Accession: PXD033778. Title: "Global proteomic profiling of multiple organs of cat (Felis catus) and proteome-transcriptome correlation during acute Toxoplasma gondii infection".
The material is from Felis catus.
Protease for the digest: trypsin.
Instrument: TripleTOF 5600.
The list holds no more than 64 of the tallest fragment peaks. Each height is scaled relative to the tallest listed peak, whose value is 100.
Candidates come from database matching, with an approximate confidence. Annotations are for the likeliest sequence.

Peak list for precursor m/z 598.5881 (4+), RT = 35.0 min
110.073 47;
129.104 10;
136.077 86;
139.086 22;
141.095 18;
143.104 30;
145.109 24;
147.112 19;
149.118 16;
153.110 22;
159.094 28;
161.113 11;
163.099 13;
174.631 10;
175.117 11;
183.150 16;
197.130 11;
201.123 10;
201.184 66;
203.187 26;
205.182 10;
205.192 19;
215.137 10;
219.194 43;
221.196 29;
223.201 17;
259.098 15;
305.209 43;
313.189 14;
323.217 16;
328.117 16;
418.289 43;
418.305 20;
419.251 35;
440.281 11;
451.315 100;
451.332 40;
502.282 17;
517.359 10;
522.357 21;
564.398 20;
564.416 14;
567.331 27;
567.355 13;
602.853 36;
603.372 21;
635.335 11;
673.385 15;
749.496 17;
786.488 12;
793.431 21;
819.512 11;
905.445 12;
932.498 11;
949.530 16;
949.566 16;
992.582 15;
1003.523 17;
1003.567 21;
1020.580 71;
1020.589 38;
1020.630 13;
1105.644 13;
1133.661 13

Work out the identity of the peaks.
136.077 [Y immonium], 305.209 [intact tag], 451.315 [y1], 502.282 [b6-NH3^2], 564.398 [y2], 567.331 [b7^2], 602.853 [b8^2], 673.385 [b3], 749.496 [y4], 786.488 [b4], 932.498 [b5-NH3], 949.530 [b5], 992.582 [a6], 1003.567 [b6-NH3], 1020.580 [b6], 1133.661 [b7]

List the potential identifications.
(+304.21)-RPDLYALAMGYSGQLK(+304.21) - very high

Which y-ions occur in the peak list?
y1, y2 and y4.

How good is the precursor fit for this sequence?
The theoretical value, m/z 598.5883, yields a relative error of -0.4 ppm.